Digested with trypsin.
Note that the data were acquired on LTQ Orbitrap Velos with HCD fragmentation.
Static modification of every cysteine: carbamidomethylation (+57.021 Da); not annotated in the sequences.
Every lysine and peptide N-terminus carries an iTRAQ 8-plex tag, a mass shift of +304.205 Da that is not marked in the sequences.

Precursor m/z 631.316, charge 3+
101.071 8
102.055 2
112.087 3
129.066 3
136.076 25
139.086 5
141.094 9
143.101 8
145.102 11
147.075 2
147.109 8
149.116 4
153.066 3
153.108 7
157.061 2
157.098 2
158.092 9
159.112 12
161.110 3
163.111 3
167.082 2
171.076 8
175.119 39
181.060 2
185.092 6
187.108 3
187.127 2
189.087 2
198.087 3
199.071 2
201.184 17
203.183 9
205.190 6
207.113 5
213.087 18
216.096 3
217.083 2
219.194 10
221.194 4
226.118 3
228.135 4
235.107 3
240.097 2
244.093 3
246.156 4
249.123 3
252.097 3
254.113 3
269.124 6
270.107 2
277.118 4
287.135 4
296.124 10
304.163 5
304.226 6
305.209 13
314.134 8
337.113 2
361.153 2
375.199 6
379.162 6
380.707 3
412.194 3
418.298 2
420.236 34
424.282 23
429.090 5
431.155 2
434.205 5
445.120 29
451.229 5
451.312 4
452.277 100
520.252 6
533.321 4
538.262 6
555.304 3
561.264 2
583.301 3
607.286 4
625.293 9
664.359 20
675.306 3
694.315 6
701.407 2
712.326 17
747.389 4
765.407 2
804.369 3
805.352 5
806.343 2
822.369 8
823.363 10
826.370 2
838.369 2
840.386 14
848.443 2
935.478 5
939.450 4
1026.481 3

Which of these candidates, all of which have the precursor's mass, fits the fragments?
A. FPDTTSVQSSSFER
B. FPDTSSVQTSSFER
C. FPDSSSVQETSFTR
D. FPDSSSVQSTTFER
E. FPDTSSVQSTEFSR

A, that is, FPDTTSVQSSSFER.

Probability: 0.99
Fragment ions:
- 101.071: imm(Q)
- 102.055: imm(E)
- 112.087: imm(R-NH3)
- 158.092: y1-NH3
- 159.112: internal SV-CO
- 171.076: internal TS-H2O
- 175.119: y1
- 185.092: internal PD-CO
- 187.108: internal SV
- 189.087: internal TS
- 198.087: internal QS-H2O
- 199.071: internal DT-H2O
- 207.113: internal SF-CO
- 213.087: internal PD
- 216.096: internal QS
- 217.083: internal DT
- 226.118: y3++
- 228.135: internal VQ
- 235.107: internal SF
- 249.123: internal FE-CO
- 277.118: internal FE
- 287.135: y2-NH3
- 296.124: internal PDT-H2O
- 304.163: y2
- 305.209: tag ion
- 314.134: internal PDT
- 424.282: a1
- 434.205: y3-NH3
- 451.229: y3
- 452.277: b1
- 520.252: y4-H2O
- 538.262: y4
- 607.286: y5-H2O
- 625.293: y5
- 664.359: b3
- 694.315: y6-H2O
- 712.326: y6
- 747.389: b4-H2O
- 765.407: b4
- 822.369: y7-H2O
- 823.363: y7-NH3
- 840.386: y7
- 848.443: b5-H2O
- 935.478: b6-H2O
- 939.450: y8
- 1026.481: y9